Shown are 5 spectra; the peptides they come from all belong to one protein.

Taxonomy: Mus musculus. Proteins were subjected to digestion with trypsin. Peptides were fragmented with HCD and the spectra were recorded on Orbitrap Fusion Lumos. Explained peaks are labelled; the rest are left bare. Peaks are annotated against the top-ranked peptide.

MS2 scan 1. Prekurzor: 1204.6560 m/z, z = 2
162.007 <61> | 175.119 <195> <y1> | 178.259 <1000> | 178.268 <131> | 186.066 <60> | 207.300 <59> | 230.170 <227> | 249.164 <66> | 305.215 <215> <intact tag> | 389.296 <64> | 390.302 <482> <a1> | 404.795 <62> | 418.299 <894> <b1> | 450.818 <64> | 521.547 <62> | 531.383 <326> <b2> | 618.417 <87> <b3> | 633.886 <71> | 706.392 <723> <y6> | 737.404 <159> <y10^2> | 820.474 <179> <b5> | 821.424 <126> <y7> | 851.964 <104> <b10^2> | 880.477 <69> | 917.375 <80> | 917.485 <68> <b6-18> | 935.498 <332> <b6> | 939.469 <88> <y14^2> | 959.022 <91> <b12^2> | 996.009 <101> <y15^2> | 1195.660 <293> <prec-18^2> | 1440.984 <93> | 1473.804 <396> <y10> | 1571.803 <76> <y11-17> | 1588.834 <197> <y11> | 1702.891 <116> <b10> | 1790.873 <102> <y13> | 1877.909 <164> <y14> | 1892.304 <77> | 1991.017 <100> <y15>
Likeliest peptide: [+304.2071]-ILSSDDYGK[+304.2071]DLTSVMR
Posterior probability: 99%

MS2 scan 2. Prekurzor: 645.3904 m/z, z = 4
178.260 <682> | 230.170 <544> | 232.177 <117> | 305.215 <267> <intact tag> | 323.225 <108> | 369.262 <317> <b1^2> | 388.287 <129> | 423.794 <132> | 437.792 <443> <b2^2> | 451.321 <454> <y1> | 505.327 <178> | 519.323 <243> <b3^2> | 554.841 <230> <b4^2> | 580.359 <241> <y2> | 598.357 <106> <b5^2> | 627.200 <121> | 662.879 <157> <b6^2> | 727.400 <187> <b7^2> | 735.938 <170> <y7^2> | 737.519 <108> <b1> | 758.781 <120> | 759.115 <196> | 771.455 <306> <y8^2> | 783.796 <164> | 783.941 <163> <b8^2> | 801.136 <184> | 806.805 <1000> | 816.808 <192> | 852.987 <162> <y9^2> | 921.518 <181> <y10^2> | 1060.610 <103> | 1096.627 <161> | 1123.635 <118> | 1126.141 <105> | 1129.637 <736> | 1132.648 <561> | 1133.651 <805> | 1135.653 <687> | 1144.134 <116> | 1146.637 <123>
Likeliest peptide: [+304.2071]-K[+304.2071]HYASEEIK[+304.2071]EK[+304.2071]
Posterior probability: 99%

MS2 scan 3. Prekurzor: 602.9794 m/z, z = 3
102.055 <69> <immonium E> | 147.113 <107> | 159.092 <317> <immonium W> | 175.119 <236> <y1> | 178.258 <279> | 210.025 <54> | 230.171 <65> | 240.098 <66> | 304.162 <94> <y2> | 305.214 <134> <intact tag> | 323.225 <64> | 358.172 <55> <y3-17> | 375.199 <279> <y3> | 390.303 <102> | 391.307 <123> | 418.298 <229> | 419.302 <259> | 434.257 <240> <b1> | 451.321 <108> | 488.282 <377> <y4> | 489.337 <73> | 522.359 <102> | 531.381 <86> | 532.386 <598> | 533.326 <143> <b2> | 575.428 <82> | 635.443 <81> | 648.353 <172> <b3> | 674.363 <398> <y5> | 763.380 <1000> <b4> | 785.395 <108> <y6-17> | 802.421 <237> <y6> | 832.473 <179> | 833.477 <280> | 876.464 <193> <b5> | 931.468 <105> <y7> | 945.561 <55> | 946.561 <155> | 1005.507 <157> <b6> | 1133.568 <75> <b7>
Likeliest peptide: [+304.2071]-EVDDLEQWIAER
Posterior probability: 99%

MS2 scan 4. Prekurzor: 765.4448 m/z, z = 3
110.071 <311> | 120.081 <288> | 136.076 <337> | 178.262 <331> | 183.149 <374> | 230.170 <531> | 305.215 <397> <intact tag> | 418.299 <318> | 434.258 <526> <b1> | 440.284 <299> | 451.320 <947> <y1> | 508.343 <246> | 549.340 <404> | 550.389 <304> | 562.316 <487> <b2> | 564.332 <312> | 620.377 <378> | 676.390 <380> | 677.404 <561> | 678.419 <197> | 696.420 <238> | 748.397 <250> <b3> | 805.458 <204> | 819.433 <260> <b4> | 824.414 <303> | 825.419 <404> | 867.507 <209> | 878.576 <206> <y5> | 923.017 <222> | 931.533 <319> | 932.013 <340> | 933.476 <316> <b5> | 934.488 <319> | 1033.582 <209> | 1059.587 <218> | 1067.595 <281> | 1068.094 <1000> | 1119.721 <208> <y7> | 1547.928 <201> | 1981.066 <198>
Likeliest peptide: [+304.2071]-EQWANLEQLSAIRK[+304.2071]
Posterior probability: 99%

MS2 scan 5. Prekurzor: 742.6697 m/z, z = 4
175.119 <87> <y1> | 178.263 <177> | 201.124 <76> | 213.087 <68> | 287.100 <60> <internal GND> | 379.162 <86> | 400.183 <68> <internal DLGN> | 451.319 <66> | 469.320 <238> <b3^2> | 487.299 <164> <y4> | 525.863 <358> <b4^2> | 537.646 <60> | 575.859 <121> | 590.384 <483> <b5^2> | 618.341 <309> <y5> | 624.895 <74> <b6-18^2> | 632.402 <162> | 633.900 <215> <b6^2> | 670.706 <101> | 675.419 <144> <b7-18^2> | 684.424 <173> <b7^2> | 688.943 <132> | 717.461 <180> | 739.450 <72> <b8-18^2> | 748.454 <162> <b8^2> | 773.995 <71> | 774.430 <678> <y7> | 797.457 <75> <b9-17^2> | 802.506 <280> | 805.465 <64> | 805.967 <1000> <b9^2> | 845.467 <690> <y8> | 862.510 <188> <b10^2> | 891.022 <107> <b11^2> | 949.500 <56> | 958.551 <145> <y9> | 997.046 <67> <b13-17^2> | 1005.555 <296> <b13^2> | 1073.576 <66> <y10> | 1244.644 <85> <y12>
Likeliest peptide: [+304.2071]-TK[+304.2071]VIESTQDLGNDLAGVMALQR
Posterior probability: 99%

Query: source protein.
Spectrin beta chain, non-erythrocytic 1 (Sptbn1, Q62261).